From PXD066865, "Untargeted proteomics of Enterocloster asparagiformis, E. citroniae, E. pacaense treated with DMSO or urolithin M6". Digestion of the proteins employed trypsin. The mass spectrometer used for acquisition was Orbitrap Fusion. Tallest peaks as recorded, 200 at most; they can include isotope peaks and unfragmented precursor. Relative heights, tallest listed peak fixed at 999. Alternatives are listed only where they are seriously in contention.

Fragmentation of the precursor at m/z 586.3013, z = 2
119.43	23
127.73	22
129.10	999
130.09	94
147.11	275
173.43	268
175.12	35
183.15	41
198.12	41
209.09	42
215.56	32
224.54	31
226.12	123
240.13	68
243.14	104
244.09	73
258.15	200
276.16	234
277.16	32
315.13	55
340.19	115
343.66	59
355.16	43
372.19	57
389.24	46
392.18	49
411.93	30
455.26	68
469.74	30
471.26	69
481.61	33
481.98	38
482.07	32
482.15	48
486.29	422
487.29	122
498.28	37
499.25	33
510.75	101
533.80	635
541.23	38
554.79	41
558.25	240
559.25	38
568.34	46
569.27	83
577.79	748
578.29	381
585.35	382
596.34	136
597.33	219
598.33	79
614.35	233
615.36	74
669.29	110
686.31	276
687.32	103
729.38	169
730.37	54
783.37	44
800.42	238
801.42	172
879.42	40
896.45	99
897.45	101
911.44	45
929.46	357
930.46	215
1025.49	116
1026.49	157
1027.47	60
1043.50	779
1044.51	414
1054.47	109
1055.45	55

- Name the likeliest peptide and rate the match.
  KNEADQPLEK (prob. 0.99)

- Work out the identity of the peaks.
  129.10 is y1-18, 130.09 is y1-17, 147.11 is y1, 226.12 is b2-17, 243.14 is b2, 244.09 is internal NE, 258.15 is y2-18, 276.16 is y2, 277.16 is y2 isotope, 315.13 is internal NEA, 340.19 is internal PLE, 343.66 is b6^2, 355.16 is b3-17, 372.19 is b3, 389.24 is y3, 392.18 is b7^2, 486.29 is y4, 487.29 is y4 isotope, 541.23 is b5-17, 558.25 is b5, 559.25 is b5 isotope, 577.79 is prec-17^2, 578.29 is prec-17^2 isotope, 596.34 is y5-18, 597.33 is y5-17, 598.33 is y5-17 isotope, 614.35 is y5, 615.36 is y5 isotope, 669.29 is b6-17, 686.31 is b6, 687.32 is b6 isotope, 729.38 is y6, 783.37 is b7, 800.42 is y7, 801.42 is y7 isotope, 879.42 is b8-17, 896.45 is b8, 897.45 is b8 isotope, 929.46 is y8, 930.46 is y8 isotope, 1025.49 is b9, 1043.50 is y9, 1044.51 is y9 isotope